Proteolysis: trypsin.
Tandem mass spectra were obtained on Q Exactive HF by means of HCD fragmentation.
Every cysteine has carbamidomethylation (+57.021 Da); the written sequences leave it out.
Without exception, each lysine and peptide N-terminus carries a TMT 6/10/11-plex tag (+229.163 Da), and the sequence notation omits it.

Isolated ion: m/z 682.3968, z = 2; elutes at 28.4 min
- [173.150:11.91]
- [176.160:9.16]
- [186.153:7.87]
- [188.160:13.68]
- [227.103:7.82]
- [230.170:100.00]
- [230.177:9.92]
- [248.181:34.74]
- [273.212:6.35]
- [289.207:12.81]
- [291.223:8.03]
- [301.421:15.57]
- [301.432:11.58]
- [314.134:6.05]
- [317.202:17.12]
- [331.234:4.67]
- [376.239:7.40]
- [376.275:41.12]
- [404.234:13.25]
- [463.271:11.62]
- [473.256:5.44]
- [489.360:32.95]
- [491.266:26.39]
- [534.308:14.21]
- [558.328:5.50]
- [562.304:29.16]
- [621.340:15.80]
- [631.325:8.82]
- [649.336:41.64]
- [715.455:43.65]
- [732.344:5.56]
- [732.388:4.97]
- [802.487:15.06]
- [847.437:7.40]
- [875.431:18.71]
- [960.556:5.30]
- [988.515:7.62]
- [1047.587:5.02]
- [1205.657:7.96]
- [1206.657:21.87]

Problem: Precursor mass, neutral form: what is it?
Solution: M = (m/z − 1.00728) × 2 = 1362.779 Da.

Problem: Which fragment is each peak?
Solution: 227.103 = internal PE, 230.170 = tag ion, 289.207 = a1, 314.134 = internal SPE, 317.202 = b1, 376.239 = a2, 376.275 = y1, 404.234 = b2, 463.271 = a3, 473.256 = b3-H2O, 489.360 = y2, 491.266 = b3, 534.308 = a4, 562.304 = b4, 621.340 = a5, 631.325 = b5-H2O, 649.336 = b5, 715.455 = y4, 802.487 = y5, 847.437 = a7, 875.431 = b7, 960.556 = y7, 988.515 = b8, 1047.587 = y8

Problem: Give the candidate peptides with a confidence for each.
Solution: SSSASPELK
ID confidence: 99%

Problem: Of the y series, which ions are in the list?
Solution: y1, y2, y4, y5, y7 and y8.